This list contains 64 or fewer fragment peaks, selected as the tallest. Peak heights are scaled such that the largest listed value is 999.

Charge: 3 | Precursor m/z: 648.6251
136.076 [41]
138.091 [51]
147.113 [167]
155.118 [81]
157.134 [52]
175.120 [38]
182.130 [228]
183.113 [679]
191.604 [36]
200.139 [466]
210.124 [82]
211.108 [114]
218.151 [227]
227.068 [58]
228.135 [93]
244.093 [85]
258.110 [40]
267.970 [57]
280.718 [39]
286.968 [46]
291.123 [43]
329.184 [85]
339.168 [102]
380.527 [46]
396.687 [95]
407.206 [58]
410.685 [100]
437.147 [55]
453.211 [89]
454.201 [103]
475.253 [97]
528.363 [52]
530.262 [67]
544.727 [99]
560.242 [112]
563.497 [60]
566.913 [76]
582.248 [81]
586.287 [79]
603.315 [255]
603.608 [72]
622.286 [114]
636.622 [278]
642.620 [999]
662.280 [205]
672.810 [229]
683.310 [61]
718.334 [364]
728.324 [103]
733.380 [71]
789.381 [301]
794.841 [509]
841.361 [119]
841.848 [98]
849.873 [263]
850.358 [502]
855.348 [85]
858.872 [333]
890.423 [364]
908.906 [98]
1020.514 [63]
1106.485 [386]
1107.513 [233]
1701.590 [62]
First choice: QVQDETHSETADQQEAK - 99%
PTMs: none
Monoisotopic mass: 1942.8504 Da
Matched intensity: 68%
Bonds covered: 12 of 16
Protein: Death-inducer obliterator 1 (DIDO1, Q9BTC0)
Residues: 323-339
Peak identities:
136.076 [41] [?]
138.091 [51] [?]
147.113 [167] [y1]
155.118 [81] [?]
157.134 [52] [?]
175.120 [38] [?]
182.130 [228] [?]
183.113 [679] [?]
191.604 [36] [?]
200.139 [466] [a2]
210.124 [82] [b2-H2O]
211.108 [114] [b2-NH3]
218.151 [227] [y2]
227.068 [58] [?]
228.135 [93] [b2]
244.093 [85] [QD internal]
258.110 [40] [QE internal]
267.970 [57] [?]
280.718 [39] [?]
286.968 [46] [?]
291.123 [43] [?]
329.184 [85] [y3-H2O]
339.168 [102] [b3-NH3]
380.527 [46] [?]
396.687 [95] [?]
407.206 [58] [?]
410.685 [100] [b7-H2O^2]
437.147 [55] [?]
453.211 [89] [b4-H2O]
454.201 [103] [b4-NH3]
475.253 [97] [y4]
528.363 [52] [?]
530.262 [67] [?]
544.727 [99] [?]
560.242 [112] [?]
563.497 [60] [?]
566.913 [76] [?]
582.248 [81] [b5-H2O]
586.287 [79] [y5-NH3]
603.315 [255] [y5]
603.608 [72] [?]
622.286 [114] [y11^2]
636.622 [278] [?]
642.620 [999] [precursor-H2O^3]
662.280 [205] [b12-H2O^2]
672.810 [229] [y12^2]
683.310 [61] [b6-H2O]
718.334 [364] [y6]
728.324 [103] [y13-H2O^2]
733.380 [71] [?]
789.381 [301] [y7]
794.841 [509] [y14^2]
841.361 [119] [?]
841.848 [98] [?]
849.873 [263] [y15-H2O^2]
850.358 [502] [y15-NH3^2]
855.348 [85] [b15-NH3^2]
858.872 [333] [y15^2]
890.423 [364] [y8]
908.906 [98] [?]
1020.514 [63] [?]
1106.485 [386] [y10]
1107.513 [233] [?]
1701.590 [62] [?]

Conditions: The biological source of the sample is Homo sapiens. Sample conditions: material: peripheral blood mononuclear cell nuclear extract; treatment: none (nuclear proteome); extract: nuclear extract, FASP digest; method: label-free, SAX fractionation; fraction: SAX pH 8. How were the ions fragmented? By HCD.